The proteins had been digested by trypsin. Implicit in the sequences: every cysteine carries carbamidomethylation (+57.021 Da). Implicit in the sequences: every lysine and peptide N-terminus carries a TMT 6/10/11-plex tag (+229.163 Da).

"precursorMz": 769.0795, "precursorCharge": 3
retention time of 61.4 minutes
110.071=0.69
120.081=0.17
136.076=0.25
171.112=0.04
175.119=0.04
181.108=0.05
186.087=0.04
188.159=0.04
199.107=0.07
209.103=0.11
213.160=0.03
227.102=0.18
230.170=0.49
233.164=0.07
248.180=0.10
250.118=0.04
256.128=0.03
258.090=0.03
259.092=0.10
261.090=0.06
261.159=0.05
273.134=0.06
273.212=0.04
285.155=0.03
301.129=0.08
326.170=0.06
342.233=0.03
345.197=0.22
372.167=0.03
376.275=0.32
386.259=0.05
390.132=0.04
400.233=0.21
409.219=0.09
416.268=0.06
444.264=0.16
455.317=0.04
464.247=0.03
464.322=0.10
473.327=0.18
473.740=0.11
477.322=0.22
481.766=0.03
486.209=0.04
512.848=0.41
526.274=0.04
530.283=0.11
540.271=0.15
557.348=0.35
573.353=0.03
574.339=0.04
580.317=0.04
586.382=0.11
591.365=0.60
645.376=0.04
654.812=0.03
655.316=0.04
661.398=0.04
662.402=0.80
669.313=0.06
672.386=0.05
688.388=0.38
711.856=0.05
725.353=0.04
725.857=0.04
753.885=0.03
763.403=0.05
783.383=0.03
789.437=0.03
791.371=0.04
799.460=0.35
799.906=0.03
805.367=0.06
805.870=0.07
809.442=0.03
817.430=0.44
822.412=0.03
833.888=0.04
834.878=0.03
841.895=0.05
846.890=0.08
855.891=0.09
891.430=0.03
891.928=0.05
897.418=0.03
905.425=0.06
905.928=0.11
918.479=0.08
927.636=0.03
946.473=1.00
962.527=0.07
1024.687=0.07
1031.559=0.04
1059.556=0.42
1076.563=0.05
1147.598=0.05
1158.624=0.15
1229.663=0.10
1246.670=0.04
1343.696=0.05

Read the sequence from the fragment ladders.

The precursor m/z of 769.0795 at charge 3+ translates to a neutral mass of 2304.217 Da.

Stepping through the y ions from the C-terminus, beginning from water plus a proton (19.018):
y1 376.275: +357.257 = K(+229.16)
y2 477.322: +101.047 = T
y3 591.365: +114.043 = N
y4 662.402: +71.037 = A
y5 799.460: +137.058 = H
y6 962.527: +163.067 = Y
y7 1076.563: +114.036 = N
y8 1147.598: +71.035 = A
y9 1246.670: +99.072 = V
What remains between the final y ion and the whole peptide (MH+)? 1058.55 = unidentified residues

With a proton (1.007) as the starting point, the b ladder from the N-terminus reads:
b1 345.197: +344.190 = D with the terminal +229.16
b2 444.264: +99.067 = V
b3 557.348: +113.084 = L/I
b4 688.388: +131.040 = M
b5 817.430: +129.042 = E
b6 946.473: +129.043 = E
b7 1059.556: +113.083 = L/I
b8 1158.624: +99.068 = V
b9 1229.663: +71.039 = A
b10 1343.696: +114.033 = N

Matched to DVLMEEIVANYHANTK, 2304.219 Da calc. The mass differences alone cannot distinguish L from I.

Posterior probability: 0.99
Peak annotations: 110.071 -> imm H | 136.076 -> imm Y | 171.112 -> internal-VA | 181.108 -> internal-HA-CO | 186.087 -> internal-AN | 209.103 -> internal-HA | 213.160 -> internal-VL | 230.170 -> whole tag | 259.092 -> internal-EE | 261.090 -> internal-ME | 273.134 -> internal-YH-CO | 285.155 -> internal-VAN | 301.129 -> internal-YH | 345.197 -> b1 | 372.167 -> internal-YHA | 376.275 -> y1 | 390.132 -> internal-MEE | 400.233 -> y5^2+ | 416.268 -> a2 | 444.264 -> b2 | 477.322 -> y2 | 481.766 -> y6^2+ | 486.209 -> internal-ANYH | 557.348 -> b3 | 573.353 -> y3-H2O | 574.339 -> y3-NH3 | 591.365 -> y3 | 645.376 -> y4-NH3 | 662.402 -> y4 | 688.388 -> b4 | 763.403 -> parent-NH3^3+ | 789.437 -> a5 | 799.460 -> y5 | 817.430 -> b5 | 822.412 -> b12^2+ | 918.479 -> a6 | 946.473 -> b6 | 962.527 -> y6 | 1031.559 -> a7 | 1059.556 -> b7 | 1076.563 -> y7 | 1147.598 -> y8 | 1158.624 -> b8 | 1229.663 -> b9 | 1246.670 -> y9 | 1343.696 -> b10